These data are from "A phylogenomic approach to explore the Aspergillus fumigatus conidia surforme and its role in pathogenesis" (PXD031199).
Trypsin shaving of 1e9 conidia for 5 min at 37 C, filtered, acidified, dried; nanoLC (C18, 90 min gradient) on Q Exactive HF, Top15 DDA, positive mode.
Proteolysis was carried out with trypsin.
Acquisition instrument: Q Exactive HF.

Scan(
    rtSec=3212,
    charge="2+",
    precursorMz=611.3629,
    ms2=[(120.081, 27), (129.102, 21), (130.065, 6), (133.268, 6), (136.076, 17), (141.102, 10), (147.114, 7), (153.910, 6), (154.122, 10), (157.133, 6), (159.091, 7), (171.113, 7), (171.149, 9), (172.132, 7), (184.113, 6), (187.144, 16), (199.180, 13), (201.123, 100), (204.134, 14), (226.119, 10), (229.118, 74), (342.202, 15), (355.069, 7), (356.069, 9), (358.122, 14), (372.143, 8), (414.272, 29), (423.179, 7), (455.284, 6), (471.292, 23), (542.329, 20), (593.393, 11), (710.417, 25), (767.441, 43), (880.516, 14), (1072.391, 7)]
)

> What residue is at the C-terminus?
Lysine, i.e. K.

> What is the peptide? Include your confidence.
DILLGPAAGPLGK
Match confidence: 0.99

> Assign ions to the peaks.
147.114 y1 | 204.134 y2 | 414.272 y4 | 471.292 y5 | 542.329 y6 | 710.417 y8 | 767.441 y9 | 880.516 y10 | 229.118 b2 | 342.202 b3 | 455.284 b4 | 129.102 y1-H2O | 201.123 a2 | 171.113 internal-LG | 226.119 internal-GPA

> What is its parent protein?
Probable beta-glucosidase A (bglA, Q4WJJ3, Aspergillus fumigatus), residues 149 to 161 (other genes whose proteins hold it: 4).